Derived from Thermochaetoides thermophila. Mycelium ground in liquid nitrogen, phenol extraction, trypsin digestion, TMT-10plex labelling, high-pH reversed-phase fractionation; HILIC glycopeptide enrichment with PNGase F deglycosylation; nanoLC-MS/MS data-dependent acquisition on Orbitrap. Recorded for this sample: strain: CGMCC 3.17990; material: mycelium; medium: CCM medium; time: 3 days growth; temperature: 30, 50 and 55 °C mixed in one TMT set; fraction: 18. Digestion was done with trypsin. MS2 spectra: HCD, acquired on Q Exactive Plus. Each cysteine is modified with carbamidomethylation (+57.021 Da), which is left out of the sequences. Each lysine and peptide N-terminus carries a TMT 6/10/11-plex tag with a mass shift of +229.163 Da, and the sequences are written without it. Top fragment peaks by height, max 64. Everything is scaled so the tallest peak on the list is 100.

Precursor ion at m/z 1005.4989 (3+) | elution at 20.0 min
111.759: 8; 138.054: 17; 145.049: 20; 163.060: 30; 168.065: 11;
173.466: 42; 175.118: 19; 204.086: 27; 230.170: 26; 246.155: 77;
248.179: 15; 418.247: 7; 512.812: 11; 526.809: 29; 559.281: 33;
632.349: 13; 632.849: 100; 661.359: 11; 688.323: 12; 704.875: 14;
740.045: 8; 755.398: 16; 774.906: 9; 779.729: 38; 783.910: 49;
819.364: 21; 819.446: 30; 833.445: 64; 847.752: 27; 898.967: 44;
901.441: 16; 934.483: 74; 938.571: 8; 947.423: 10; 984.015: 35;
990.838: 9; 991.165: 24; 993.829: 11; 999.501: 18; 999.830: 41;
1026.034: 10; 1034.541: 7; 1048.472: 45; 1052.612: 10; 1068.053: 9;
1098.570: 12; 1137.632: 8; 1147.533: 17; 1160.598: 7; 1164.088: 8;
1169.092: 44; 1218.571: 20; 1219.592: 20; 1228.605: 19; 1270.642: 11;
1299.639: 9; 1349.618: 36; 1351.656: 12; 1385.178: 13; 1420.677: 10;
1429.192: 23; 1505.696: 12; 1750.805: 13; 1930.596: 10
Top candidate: STYKNPDGSTGVMAVTQMEPTDAR
Certainty: very strong, 99%
Lower-ranked matches: nothing close
Theoretical neutral mass: 3013.4891 Da
Error: -4.7 ppm
Intensity explained: 64%
Bond coverage: 18 of 23
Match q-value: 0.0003
Protein match: Aminopeptidase (CTHT_0067310, G0SGR7)
Protein's organism: Chaetomium thermophilum
Neutral mass: 3013.475 Da
Stretches of unproven order: S1-T2, Y3-K4, P6-D7, P20-D22
Fragment annotation: b7++ = 632.849, y2 = 246.155, b14++ = 934.483, b12++ = 833.445, b11++ = 783.910, y9 = 1048.472, b13++ = 898.967, p-NH3+++ = 999.830, y12 = 1349.618, b15++ = 984.015, y5 = 559.281, b5++ = 526.809, intact tag = 230.170, y7 = 819.364, y11 = 1218.571, y1 = 175.118, b19++ = 1228.605, p-H2O+++ = 999.501, y10 = 1147.533, b10++ = 755.398, b9++ = 704.875, b22++ = 1385.178, y17 = 1750.805, y6 = 688.323, b17++ = 1098.570, y14 = 1505.696, b8++ = 661.359, b16-NH3++ = 1026.034, y8 = 947.423, b5 = 1052.612, b11-H2O++ = 774.906, b18++ = 1164.088, b4 = 938.571, b2 = 418.247, b16++ = 1034.541